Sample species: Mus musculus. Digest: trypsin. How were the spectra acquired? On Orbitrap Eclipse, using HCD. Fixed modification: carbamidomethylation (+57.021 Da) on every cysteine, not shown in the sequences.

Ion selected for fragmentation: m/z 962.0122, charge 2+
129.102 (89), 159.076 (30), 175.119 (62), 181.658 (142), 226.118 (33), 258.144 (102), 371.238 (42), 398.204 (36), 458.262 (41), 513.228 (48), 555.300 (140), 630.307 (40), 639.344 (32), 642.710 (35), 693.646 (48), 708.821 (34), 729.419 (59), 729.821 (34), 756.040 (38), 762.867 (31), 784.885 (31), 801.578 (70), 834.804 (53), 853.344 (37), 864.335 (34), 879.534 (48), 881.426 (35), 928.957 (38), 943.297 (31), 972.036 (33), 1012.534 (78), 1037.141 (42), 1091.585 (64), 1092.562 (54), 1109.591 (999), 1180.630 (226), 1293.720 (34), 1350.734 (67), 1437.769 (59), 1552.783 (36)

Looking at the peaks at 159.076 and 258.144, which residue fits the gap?
Between the peaks lies a gap of 99.068, matching valine (V), for which the residue mass is 99.068.

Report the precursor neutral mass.
1922.010 Da, where the mass equals 2 times (m/z − 1.00728).

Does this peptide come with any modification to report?
No, none to report.

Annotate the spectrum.
| m/z | ion |
|---|---|
| 175.119 | y1 |
| 371.238 | y3 |
| 729.419 | y7 |
| 1012.534 | y10 |
| 1109.591 | y11 |
| 555.300 | y11^2 |
| 1180.630 | y12 |
| 1293.720 | y13 |
| 1350.734 | y14 |
| 1437.769 | y15 |
| 159.076 | b2 |
| 258.144 | b3 |
| 630.307 | b7 |
| 1552.783 | b17 |
| 1091.585 | y11-18 |
| 1092.562 | y11-17 |

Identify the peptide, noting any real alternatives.
  SAVLDSGLAPPGEAVTSPVR, high

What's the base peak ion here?
For m/z 1109.591, the assignment is y11: the last 11 residues (PPGEAVTSPVR), charge 1+.

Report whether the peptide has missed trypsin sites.
None.

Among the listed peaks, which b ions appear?
b2, b3, b7 and b17.